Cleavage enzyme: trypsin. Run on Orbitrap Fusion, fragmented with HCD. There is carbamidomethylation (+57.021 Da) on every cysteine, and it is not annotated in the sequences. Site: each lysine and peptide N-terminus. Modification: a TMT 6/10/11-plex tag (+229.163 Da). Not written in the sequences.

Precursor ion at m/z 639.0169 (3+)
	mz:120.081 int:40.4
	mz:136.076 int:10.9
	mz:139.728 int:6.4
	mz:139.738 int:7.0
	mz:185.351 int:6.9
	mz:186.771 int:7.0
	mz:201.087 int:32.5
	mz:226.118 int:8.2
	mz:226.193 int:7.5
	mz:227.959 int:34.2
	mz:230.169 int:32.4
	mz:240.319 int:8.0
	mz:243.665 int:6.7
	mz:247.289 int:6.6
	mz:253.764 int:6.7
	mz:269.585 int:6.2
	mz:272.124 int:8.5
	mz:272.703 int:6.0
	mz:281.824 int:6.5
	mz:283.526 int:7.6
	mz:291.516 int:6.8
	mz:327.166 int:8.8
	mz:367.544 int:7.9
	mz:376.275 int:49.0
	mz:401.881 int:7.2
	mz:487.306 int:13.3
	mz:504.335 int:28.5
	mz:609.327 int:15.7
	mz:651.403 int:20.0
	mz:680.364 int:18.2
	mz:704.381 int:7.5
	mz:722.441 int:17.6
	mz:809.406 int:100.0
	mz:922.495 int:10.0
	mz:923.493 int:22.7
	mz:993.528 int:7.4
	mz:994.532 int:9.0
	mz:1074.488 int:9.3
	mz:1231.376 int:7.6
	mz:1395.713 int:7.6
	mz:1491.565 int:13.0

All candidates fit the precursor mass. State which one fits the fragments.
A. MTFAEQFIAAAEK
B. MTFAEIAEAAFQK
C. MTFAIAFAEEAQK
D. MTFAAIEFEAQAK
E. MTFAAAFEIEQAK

Select B (MTFAEIAEAAFQK).

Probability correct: 99%
What each peak is: Imm-F = 120.081; AE internal = 201.087; cleaved tag = 230.169; AEA internal = 272.124; y1 = 376.275; y2-17 = 487.306; y2 = 504.335; b3 = 609.327; y3 = 651.403; b4 = 680.364; y4 = 722.441; b5 = 809.406; b6 = 922.495; b7 = 993.528; b7 M+1 = 994.532